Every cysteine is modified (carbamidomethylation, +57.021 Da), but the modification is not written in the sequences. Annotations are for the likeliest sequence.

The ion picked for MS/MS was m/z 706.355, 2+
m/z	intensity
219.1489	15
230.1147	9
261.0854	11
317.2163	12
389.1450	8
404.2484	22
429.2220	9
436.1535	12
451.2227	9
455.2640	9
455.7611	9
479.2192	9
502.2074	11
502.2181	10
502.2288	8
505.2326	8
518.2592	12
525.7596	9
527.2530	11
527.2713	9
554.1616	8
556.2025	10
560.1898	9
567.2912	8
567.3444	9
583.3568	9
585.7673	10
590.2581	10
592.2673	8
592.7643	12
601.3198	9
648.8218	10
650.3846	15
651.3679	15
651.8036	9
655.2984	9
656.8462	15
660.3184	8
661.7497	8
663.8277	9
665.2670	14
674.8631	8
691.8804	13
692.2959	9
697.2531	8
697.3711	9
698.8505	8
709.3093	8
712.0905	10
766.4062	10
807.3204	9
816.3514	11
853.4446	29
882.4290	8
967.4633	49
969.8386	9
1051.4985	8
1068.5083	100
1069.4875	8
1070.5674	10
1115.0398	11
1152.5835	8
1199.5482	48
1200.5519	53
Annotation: 1068.5083 = y10 | 1200.5519 = y11 isotope | 967.4633 = y9 | 1199.5482 = y11 | 404.2484 = y4 | 650.3846 = y6 | 317.2163 = y3 | 525.7596 = y10-H2O++ | 1051.4985 = y10-NH3
Candidates:
  VLMTDSDFVSAVK (confidence 0.99)
Calculated monoisotopic mass: 1410.7065 Da | Explained intensity: 36% | Bonds covered: 6 of 12

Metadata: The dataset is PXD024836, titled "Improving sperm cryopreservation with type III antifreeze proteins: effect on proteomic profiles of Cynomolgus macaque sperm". Conditions of this sample: organism: Macaca fascicularis; material: sperm. Proteins were cut into peptides with trypsin. Measured on timsTOF Pro.